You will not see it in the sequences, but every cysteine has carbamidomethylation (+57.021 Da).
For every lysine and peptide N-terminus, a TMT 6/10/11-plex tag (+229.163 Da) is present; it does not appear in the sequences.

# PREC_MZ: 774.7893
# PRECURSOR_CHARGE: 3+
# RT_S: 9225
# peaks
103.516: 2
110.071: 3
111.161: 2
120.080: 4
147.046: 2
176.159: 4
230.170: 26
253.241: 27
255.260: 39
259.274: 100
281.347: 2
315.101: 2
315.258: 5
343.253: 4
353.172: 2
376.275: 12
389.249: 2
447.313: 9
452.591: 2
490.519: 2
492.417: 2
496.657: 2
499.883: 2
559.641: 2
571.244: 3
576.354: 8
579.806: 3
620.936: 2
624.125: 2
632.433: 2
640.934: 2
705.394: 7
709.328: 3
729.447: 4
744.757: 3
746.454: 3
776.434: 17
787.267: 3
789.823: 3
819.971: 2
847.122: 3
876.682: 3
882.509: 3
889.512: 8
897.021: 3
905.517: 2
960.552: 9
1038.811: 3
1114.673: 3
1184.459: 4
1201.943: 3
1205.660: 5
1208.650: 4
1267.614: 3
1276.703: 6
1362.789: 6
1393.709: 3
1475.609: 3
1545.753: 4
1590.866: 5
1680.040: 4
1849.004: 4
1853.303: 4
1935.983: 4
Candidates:
- IGEKVETFALAEEAK - almost certain, 99%
Modified residues: only the fixed ones
Molecular formula: C97[13C]12H179N20[15N]3O31
Precursor mass error: +0.4 ppm
Explained intensity: 29%
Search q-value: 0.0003
Precursor neutral mass: 2321.346 Da
What each peak is: intact tag (230.170), y5 (776.434), y1 (376.275), y2 (447.313), y7 (960.552), y3 (576.354), y6 (889.512), y4 (705.394), b8 (1362.789), a1 (315.258), y9 (1208.650), Imm-F (120.080), b1 (343.253), b6 (1114.673)

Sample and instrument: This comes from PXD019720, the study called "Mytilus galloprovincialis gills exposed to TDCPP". The sample was obtained from Mytilus galloprovincialis. The sample: run type: fraction series; material: gills; mixed conditions: control, solvent control (acetone) and TDCPP 10 µg/L at 7 and 28 days; extract: high pH reversed-phase peptide fraction; fraction: fraction 4. Proteolysis was carried out with trypsin. Measurements were performed with LTQ Orbitrap Elite as the instrument.